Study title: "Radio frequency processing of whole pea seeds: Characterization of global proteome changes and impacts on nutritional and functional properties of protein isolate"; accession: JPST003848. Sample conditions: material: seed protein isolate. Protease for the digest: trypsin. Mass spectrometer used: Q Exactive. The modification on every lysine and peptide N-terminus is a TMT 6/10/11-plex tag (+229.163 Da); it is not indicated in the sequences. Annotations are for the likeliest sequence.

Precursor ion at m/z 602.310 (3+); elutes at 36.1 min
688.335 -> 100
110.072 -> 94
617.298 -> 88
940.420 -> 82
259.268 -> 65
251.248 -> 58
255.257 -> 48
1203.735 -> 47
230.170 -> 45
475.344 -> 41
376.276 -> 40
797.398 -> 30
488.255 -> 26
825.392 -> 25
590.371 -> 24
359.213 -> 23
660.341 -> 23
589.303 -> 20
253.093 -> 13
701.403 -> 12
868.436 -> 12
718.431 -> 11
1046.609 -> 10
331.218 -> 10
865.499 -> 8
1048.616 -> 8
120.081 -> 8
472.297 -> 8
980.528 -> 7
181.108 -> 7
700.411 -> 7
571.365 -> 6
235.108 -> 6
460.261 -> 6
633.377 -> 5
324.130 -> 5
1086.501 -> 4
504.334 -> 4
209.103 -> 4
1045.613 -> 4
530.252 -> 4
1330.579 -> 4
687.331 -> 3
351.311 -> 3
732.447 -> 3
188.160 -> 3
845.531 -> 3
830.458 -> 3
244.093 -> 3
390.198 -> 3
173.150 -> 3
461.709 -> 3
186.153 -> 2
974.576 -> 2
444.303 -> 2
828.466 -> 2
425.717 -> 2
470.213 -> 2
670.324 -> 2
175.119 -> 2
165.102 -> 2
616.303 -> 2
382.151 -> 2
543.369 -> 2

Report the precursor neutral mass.
It is 1803.908 Da, since (m/z − 1.00728) × 3 gives that value.

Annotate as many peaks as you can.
{"688.335": "b4", "110.072": "imm(H)", "617.298": "b3", "940.420": "b6", "230.170": "whole tag", "475.344": "y2", "376.276": "y1", "797.398": "a5", "488.255": "b2", "825.392": "b5", "590.371": "y3", "359.213": "b1", "660.341": "a4", "589.303": "a3", "253.093": "int. HD", "701.403": "y4-NH3", "718.431": "y4", "331.218": "a1", "865.499": "y5", "120.081": "imm(F)", "980.528": "y6", "181.108": "int. AH-CO", "460.261": "a2", "324.130": "int. AHD", "209.103": "int. AH", "1330.579": "b9", "244.093": "int. QD", "461.709": "b6-H2O²⁺", "670.324": "b4-H2O"}

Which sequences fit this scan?
EEEAHDFQDVK
Probability correct: 99%